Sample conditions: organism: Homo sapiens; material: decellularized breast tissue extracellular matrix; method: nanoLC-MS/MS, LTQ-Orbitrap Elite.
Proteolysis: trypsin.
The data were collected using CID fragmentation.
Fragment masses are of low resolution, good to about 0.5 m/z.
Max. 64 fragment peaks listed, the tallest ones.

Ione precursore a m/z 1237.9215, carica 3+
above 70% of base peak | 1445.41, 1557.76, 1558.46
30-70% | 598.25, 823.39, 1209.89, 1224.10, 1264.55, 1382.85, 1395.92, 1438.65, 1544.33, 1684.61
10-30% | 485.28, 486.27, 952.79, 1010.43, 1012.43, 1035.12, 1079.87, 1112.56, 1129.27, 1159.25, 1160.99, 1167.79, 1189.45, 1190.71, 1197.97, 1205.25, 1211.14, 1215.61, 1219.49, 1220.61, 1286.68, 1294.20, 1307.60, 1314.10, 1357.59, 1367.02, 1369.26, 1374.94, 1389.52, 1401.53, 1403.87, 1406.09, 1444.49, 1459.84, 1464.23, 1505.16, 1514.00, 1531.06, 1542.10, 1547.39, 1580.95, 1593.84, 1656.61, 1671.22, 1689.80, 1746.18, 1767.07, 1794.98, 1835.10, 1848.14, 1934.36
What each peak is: 823.39: y7, 1794.98: y16, 1079.87: y20^2, 1395.92: y27^2, 1684.61: y34^2, 1189.45: b14, 1286.68: b15 +P, 1197.97: b27^2, 1445.41: b31^2, 1689.80: y15-H2O, 1438.65: b17-H2O, 598.25: y5 or b7, 1557.76: y31^2 or b33^2
First choice: TGDAGPVGPP[+15.9949]GP[+15.9949]PGPP[+15.9949]GPP[+15.9949]GPPSAGFDFSFLPQPPQEK - 15%; TGDAGPVGPP[+15.9949]GPP[+15.9949]GPP[+15.9949]GPPGP[+15.9949]PSAGFDFSFLPQPPQEK - 15%; something unlisted - 70%
Precursor neutral mass: 3710.743 Da